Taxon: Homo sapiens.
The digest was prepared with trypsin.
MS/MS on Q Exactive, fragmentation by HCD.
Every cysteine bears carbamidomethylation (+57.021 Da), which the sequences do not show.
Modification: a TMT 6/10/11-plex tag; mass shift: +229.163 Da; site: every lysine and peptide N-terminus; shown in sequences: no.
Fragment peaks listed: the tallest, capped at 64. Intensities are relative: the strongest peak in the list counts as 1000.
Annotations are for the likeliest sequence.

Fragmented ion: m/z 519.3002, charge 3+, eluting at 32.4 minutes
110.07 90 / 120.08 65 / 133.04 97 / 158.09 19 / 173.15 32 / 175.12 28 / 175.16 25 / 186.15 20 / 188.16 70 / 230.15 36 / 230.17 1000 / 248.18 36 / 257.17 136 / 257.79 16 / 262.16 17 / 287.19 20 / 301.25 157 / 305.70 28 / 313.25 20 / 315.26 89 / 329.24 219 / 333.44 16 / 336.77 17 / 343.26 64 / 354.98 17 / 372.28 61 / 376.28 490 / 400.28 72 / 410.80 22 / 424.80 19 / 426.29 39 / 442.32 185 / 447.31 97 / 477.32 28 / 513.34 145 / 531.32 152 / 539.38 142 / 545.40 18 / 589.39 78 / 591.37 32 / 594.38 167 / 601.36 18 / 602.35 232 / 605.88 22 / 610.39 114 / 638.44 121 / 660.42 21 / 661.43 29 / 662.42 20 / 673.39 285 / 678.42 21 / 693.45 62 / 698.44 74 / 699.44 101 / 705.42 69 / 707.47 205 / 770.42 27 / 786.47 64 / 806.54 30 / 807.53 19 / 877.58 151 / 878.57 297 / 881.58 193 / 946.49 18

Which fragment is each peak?
y1+ at 376.28 | y2+ at 513.34 | y2++ at 257.17 | y3+ at 610.39 | y3++ at 305.70 | y4+ at 770.42 | b1+ at 287.19 | b2+ at 400.28 | b3+ at 531.32 | b4+ at 602.35 | b5+ at 673.39 | b6+ at 786.47 | a2+ at 372.28 | imm. H at 110.07 | imm. C(cam) at 133.04 | tag ion at 230.17

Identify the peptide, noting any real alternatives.
GLMAALCPHK (confidence 0.99)